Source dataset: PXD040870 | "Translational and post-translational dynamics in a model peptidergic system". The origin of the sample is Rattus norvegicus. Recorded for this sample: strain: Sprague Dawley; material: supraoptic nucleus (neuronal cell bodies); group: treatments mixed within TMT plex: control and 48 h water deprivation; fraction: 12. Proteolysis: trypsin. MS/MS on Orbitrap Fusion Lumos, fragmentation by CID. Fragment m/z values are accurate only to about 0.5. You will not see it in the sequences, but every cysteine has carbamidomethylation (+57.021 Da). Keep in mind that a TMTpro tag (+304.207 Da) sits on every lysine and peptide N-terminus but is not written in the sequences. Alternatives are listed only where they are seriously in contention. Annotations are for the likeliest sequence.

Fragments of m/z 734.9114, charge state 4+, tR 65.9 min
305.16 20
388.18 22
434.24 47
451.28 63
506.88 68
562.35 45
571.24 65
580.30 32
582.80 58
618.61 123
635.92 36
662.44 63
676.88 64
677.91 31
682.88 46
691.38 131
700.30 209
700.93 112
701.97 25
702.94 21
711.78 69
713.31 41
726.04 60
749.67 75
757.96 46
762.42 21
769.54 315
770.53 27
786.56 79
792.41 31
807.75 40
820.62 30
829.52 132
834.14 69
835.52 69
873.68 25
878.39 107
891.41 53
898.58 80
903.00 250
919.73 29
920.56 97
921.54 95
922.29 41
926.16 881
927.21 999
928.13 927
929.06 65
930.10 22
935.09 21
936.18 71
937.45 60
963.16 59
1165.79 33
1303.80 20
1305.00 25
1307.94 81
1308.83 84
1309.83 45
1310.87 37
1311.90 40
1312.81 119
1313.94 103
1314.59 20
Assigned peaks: y1 at 451.28, y2 at 580.30, y3++ at 506.88, y5++ at 635.92, y6++ at 700.30, y7++ at 757.96, b1 at 434.24, b3 at 691.38, b4 at 762.42, b5 at 891.41, b6++ at 662.44, b8++ at 769.54, b9++ at 834.14, b10++ at 898.58, b11++ at 963.16
Peptide: EQEAEKVDEEEKEK (almost certain, 99%)
Chemical formula: C102[13C]28H214N22[15N]8O44
Calculated mass: 2935.6132 Da
Precursor error: +1.1 ppm
Bond coverage: 12 of 13
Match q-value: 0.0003
Protein match: A-kinase anchor protein 12 (Akap12, Q5QD51)
Neutral mass: 2935.616 Da
Order not fixed by the main ion series: Q2-E3